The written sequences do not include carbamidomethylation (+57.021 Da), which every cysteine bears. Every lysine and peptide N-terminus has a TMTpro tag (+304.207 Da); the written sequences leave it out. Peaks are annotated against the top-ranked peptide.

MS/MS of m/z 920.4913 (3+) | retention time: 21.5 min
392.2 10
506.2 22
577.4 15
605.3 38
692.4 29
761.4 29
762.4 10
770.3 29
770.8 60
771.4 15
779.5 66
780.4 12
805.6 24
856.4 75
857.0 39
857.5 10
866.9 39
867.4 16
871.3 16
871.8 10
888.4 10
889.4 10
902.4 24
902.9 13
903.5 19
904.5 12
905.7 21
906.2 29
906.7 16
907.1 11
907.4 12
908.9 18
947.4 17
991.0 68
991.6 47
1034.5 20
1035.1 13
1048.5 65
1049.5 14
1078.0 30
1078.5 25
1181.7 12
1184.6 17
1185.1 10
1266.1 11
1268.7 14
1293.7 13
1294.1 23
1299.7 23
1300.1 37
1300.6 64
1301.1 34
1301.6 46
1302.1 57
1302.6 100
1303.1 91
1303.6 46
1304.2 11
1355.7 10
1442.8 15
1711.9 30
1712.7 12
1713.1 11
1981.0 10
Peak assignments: 392.2 -> b1; 506.2 -> b2; 577.4 -> a3; 605.3 -> b3; 692.4 -> b4; 761.4 -> b5-H2O; 779.5 -> b5; 780.4 -> b5 isotope; 805.6 -> y4; 856.4 -> y14 2+; 907.4 -> y15 2+; 947.4 -> b7; 991.0 -> y17 2+; 1034.5 -> y18 2+; 1048.5 -> b8; 1049.5 -> b8 isotope; 1078.0 -> y19 2+; 1181.7 -> y8; 1184.6 -> y21 2+; 1268.7 -> y9; 1299.7 -> b11-H2O; 1355.7 -> y10; 1442.8 -> y11; 1711.9 -> y14; 1981.0 -> y17
Proposed peptide: SNVSSPATPTASSSSSTTPTRK - 0.99
Modifications: only the fixed ones | Chemical formula: C102[13C]14H197N29[15N]4O43 | Calculated monoisotopic mass: 2758.4594 Da | Error: -2.7 ppm | Source protein: TP53-binding protein 1 (TP53BP1, Q12888) | Residues: 1631-1652 | Protein's organism: Homo sapiens | Observed mass: 2758.452 Da | Order taken from the database: P6-A7, P9-A11, S15-T18, P19-K22

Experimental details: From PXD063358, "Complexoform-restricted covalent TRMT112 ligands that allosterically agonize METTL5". The specimen is from Homo sapiens. Experimental condition: strain: Ramos; material: cells; extract: streptavidin enrichment of probe-labelled proteins (protein-directed ABPP); method: TMT multiplex, MS3, Orbitrap; multiplexed conditions: DMSO or competitors FWG-1A, FWG-1B, FWG-2A, FWG-2B (50 µM, 3 h) followed by alkyne probes FWG-3A, FWG-3B, FWG-4A, FWG-4B (10 µM, 1 h); fraction: 08. Peptides were generated by digestion with trypsin. How were the ions fragmented? By CID. Fragment masses are of low resolution, good to about 0.5 m/z.